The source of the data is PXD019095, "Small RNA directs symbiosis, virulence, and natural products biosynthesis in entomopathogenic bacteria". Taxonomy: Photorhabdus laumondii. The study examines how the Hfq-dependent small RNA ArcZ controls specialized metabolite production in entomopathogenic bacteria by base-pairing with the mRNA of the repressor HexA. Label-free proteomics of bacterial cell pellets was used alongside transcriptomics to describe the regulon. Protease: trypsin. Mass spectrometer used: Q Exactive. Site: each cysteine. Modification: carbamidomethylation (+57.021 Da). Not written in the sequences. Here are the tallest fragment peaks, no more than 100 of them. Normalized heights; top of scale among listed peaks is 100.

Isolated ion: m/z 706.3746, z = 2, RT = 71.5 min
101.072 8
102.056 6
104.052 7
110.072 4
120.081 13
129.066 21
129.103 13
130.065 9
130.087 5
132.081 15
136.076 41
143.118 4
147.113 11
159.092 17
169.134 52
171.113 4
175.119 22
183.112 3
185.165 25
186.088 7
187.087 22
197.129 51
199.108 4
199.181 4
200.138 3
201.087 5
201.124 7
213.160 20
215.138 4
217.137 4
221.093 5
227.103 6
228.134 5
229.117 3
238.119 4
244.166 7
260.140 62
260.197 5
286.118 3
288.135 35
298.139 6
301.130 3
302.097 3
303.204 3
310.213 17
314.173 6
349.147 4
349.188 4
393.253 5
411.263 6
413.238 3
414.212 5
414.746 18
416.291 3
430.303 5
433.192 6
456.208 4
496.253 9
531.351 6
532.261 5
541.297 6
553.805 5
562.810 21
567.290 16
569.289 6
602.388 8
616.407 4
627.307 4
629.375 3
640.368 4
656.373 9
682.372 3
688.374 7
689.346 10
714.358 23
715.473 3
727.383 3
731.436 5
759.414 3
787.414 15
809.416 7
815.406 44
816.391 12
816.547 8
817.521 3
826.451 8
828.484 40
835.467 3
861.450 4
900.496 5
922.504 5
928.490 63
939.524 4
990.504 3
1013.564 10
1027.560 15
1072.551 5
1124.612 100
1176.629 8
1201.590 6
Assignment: TWPVLTFAFSSR 0.99
Modifications: none
Chemical formula: C68H98N16O17
Precursor mass error: +3.6 ppm
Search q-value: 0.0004
Protein match: Cation:dicarboxylase symporter family transporter (GPY51_20555, A0A6L9JTX7)
Location: 298-309
Taxon: Photorhabdus laumondii
Precursor neutral mass: 1410.735 Da
Residues whose order the peaks leave open: T1-W2
Fragment matches: imm F at 120.08 | imm W at 159.09 | y(1) at 175.12 | a(2) at 260.14 | b(2) at 288.14 | internal PVL at 310.21 | y(3) at 349.19 | internal PVLT at 411.26 | y(4) at 496.25 | y(10)-H2O 2+ at 553.81 | y(10) 2+ at 562.81 | y(5) at 567.29 | internal PVLTFA at 629.38 | y(6) at 714.36 | y(7) at 815.41 | y(8) at 928.49 | y(9) at 1027.56 | y(10) at 1124.61